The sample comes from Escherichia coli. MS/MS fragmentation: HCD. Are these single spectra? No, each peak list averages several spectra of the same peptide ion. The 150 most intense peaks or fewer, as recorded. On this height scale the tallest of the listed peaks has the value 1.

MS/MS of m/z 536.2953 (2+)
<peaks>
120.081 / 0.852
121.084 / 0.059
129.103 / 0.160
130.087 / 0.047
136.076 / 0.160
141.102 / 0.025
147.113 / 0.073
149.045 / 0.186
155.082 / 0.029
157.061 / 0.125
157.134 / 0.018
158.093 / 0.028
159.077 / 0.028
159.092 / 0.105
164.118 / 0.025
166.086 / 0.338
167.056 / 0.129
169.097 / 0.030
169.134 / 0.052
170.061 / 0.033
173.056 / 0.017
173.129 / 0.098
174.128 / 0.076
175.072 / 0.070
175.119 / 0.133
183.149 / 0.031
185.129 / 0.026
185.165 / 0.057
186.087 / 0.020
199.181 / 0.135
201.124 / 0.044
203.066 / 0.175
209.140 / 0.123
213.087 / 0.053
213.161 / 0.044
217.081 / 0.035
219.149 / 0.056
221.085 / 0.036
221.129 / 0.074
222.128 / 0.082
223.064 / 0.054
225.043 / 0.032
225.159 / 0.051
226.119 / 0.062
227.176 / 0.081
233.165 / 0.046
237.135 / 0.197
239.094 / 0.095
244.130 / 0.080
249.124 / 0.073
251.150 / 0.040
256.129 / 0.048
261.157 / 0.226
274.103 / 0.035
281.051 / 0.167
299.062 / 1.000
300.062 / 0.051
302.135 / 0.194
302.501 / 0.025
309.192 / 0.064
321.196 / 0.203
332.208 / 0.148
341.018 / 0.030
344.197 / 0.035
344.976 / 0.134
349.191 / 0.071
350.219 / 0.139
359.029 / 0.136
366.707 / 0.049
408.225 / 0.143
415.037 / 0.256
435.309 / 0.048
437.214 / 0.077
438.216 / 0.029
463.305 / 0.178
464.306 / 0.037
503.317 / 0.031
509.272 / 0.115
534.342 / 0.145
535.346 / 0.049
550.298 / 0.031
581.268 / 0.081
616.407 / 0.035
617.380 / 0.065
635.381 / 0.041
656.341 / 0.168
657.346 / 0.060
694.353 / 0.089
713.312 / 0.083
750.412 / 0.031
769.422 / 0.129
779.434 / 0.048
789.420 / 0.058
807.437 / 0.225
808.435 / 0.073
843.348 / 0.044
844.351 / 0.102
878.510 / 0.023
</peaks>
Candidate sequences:
1) HVLIATDGVF - 99%
Elemental formula: C50H78N12O14 | Calculated monoisotopic mass: 1070.5760 Da | Protein match: 2-amino-3-ketobutyrate coenzyme A ligase (kbl, P0AB77) | Position in protein: 175-184 | Species: Escherichia coli | Order taken from the database: H1-V2
Peak assignments: immonium F 120.081; immonium F iso1 121.084; y1 166.086; a2 209.140; b2 237.135; internal-TDG 274.103; b6-H2O^2+ 309.192; b3-H2O 332.208; b3 350.219; b7-H2O^2+ 366.707; a4 435.309; b4 463.305; b4 iso1 464.306; b5 534.342; b5 iso1 535.346; b6-H2O 617.380; b6 635.381; b7 750.412; a8 779.434; b8-H2O 789.420; b8 807.437; b8 iso1 808.435